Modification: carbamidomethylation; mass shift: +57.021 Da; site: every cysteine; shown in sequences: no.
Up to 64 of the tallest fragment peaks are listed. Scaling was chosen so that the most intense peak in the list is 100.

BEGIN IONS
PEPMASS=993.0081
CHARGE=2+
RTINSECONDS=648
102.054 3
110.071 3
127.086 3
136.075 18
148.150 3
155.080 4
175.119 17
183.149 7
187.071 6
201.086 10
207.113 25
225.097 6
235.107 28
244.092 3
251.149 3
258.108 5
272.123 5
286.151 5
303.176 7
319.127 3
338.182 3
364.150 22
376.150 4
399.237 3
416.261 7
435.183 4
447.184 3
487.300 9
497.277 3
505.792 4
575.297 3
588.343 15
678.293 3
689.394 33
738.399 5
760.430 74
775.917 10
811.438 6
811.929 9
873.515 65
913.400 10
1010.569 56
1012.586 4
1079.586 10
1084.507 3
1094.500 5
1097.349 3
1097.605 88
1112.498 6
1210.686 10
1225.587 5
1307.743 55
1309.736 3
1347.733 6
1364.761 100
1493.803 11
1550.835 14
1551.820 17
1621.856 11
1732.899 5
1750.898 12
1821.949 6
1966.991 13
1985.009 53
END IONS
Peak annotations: 102.054 = imm. E, 110.071 = imm. H, 127.086 = internal GP-CO, 136.075 = imm. Y, 155.080 = internal GP, 175.119 = y1, 187.071 = internal GE, 201.086 = internal AE, 207.113 = a2, 225.097 = internal SH, 235.107 = b2, 244.092 = internal GEG, 251.149 = internal HL, 258.108 = internal EAG, 272.123 = internal AEA, 286.151 = y2-NH3, 303.176 = y2, 338.182 = internal ISH, 364.150 = b3, 399.237 = y3-NH3, 416.261 = y3, 435.183 = b4, 487.300 = y4, 497.277 = y9-NH3(2+), 505.792 = y9(2+), 588.343 = y5, 689.394 = y6, 738.399 = y14-H2O(2+), 760.430 = y7, 775.917 = y15(2+), 811.438 = y16(2+), 873.515 = y8, 1010.569 = y9, 1079.586 = y10-H2O, 1084.507 = a11, 1094.500 = b11-H2O, 1097.605 = y10, 1112.498 = b11, 1210.686 = y11, 1225.587 = b12, 1307.743 = y12, 1347.733 = y13-NH3, 1364.761 = y13, 1493.803 = y14, 1550.835 = y15, 1621.856 = y16, 1732.899 = y17-H2O, 1750.898 = y17, 1821.949 = y18, 1985.009 = prec
Plausible peptides:
#1 YAEAGEGPISHLATTALQR, 99%
Mods: none
Formula: C86H137N25O29
Calculated monoisotopic mass: 1984.0014 Da
Intensity explained: 91%
Measured neutral mass: 1984.002 Da

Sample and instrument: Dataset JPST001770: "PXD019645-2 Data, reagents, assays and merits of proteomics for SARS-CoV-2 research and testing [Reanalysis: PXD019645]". The digestion used trypsin. Measured on Orbitrap Fusion Lumos.